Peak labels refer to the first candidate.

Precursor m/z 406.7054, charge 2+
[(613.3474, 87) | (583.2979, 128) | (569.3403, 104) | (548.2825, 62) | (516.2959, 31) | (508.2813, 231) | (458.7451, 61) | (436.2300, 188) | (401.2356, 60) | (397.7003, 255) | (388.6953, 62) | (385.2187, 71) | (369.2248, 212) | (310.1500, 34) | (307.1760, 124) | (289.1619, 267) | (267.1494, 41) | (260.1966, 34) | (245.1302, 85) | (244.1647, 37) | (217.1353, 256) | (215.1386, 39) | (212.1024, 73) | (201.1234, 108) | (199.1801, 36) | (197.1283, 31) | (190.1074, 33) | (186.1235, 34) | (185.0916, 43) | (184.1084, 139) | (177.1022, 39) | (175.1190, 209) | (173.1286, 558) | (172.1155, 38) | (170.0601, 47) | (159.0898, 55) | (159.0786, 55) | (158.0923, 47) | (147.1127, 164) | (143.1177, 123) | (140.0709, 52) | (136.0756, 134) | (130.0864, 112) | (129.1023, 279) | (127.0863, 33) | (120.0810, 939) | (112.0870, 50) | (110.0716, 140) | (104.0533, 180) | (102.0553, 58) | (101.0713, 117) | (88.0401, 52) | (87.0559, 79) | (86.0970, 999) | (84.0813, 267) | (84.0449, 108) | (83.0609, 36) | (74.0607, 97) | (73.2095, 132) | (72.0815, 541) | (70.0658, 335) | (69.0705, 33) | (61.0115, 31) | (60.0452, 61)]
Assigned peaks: imm T = 74.0607 | imm Q-17 = 84.0449 | a1 = 101.0713 | imm R-17 = 112.0870 | imm F = 120.0810 | y1-17 = 158.0923 | y1 = 175.1190 | b2-18 = 212.1024 | y3 = 289.1619 | parent-18(2+) = 397.7003 | y4 = 436.2300 | y5 = 583.2979
Putative peptide: QTFFGGR
Probability correct: 0.75
Not ruled out: AASFFNR [0.25]
The fragments do not clearly separate these candidates.

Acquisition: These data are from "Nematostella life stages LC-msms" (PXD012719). The biological material was derived from Nematostella vectensis. Digestion was done with trypsin. Instrument: Q Exactive, HCD.